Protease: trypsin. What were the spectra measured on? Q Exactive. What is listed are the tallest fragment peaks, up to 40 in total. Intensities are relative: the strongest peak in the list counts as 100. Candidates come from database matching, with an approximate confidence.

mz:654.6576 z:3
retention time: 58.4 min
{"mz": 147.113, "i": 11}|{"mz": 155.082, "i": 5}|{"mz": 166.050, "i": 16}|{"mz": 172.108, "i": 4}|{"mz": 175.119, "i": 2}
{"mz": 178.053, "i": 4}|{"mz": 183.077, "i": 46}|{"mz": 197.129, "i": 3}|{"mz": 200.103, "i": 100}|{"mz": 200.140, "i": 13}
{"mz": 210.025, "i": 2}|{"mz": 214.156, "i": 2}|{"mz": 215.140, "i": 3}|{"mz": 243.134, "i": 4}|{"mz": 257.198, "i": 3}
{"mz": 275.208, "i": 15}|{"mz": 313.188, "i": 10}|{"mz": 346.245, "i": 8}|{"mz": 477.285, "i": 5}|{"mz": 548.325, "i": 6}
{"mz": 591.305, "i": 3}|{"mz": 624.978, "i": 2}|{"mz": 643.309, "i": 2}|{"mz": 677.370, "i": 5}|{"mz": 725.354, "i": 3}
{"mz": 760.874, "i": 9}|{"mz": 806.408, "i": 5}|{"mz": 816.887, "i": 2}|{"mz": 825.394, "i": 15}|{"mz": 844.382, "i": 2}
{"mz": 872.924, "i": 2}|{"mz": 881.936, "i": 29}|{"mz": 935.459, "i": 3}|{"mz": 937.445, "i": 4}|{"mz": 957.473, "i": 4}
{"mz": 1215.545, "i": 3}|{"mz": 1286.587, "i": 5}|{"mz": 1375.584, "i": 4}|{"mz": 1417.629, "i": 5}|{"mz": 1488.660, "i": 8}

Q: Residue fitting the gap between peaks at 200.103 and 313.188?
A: The gap amounts to 113.085; the matching residue is leucine or isoleucine (L/I) at residue mass 113.084.

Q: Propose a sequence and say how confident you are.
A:
1) AQLEAERQTEEEAMAKK | secure

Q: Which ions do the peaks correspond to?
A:
200.103,b2
183.077,b2-NH3
881.936,y15^2
825.394,y14^2
275.208,y2
200.140,internal AK
147.113,y1
313.188,b3
760.874,y13^2
346.245,y3
548.325,y5
806.408,y7
677.370,y6
477.285,y4
937.445,y16-NH3^2
243.134,internal LE
172.108,a2
257.198,y2-H2O
215.140,internal LE-CO
725.354,y12^2
935.459,y8
844.382,b15^2
872.924,y15-H2O^2
816.887,y14-NH3^2
643.309,b11^2

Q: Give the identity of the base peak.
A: The peak at m/z 200.103 belongs to b2, i.e. the first 2 residues (AQ), charge 1+.

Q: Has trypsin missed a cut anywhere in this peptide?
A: The sequence shows 2: after R7 and K16.

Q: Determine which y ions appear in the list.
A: y1, y2, y3, y4, y5, y6, y7, y8, y12, y13, y14 and y15.

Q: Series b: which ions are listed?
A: b2, b3, b11 and b15.